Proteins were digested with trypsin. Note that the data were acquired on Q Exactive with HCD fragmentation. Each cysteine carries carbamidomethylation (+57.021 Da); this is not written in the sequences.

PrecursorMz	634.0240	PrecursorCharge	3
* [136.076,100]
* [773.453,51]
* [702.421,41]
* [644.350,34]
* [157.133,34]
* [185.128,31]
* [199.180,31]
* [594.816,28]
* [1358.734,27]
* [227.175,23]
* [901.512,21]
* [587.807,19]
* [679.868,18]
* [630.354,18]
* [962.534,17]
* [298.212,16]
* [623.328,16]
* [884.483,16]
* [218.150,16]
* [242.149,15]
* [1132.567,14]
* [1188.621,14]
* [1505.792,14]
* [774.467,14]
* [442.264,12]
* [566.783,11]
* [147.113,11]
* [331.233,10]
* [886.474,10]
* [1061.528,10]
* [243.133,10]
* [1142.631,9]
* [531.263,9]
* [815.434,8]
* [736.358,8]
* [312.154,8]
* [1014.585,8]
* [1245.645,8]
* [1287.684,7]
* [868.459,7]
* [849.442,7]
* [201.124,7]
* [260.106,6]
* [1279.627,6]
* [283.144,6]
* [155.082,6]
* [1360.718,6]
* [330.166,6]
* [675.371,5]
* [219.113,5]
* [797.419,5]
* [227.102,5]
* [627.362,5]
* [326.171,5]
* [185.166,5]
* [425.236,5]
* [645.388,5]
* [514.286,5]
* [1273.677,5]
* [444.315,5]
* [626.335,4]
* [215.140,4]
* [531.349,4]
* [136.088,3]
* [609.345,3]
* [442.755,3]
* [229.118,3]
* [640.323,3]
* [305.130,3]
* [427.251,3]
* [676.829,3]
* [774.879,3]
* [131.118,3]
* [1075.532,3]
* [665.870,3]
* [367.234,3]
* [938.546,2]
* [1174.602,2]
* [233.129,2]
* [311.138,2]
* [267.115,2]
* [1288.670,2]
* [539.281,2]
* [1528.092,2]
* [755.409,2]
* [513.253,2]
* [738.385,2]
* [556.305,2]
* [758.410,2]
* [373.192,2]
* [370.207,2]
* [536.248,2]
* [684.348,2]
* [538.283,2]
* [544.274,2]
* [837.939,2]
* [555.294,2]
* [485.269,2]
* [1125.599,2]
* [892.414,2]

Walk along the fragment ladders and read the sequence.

The neutral mass of the precursor (m/z 634.0240, 3+) is 1899.050 Da.

The y series goes from the C-terminus, and its starting value is water plus a proton (19.018):
y1 147.113: +128.095 = K
y2 218.150: +71.037 = A
y3 331.233: +113.083 = L/I
y4 444.315: +113.082 = L/I
y5 531.349: +87.034 = S
y6 645.388: +114.039 = N
y7 702.421: +57.033 = G
y8 773.453: +71.032 = A
y9 901.512: +128.059 = Q
y10 1014.585: +113.073 = L/I
y ion 1142.631: +128.046 = a gap consistent with Q, or A + G
y ion 1273.677: +131.046 = M
Last y ion to MH+: 626.38 = a gap, not read here

The b ladder begins at 1.007 (a proton) and is read from the N-terminus:
b2 185.128: +184.121 = a gap consistent with A + L/I
b3 298.212: +113.084 = L/I
b4 427.251: +129.039 = E
b5 514.286: +87.035 = S
b6 627.362: +113.076 = L/I
b7 758.410: +131.048 = M
b8 815.434: +57.024 = G
b9 886.474: +71.040 = A

Result: [gap 184.121]LESLMGALQAGNSLLAK, incomplete where a mass is shown. Mass does not tell L from I, so L stands for either.

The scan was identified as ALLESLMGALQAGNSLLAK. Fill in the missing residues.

AL weighs 184.121, for the gap of 184.121.
Peptide mass: 1899.050 Da (calculated).

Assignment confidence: 99%
Marked peaks:
mz,ion
147.11,y1
157.13,a2
185.13,b2
201.12,y2-NH3
218.15,y2
242.15,int. GAL
260.11,int. MGA
298.21,b3
312.15,int. LES-H2O
330.17,int. LES
331.23,y3
370.21,int. GALQ
373.19,int. LMGA
427.25,b4
444.32,y4
514.29,b5
531.35,y5
627.36,b6
645.39,y6
702.42,y7
758.41,b7
773.45,y8
797.42,b8-H2O
815.43,b8
868.46,b9-H2O
884.48,y9-NH3
886.47,b9
901.51,y9
1014.59,y10
1142.63,y12
1273.68,y13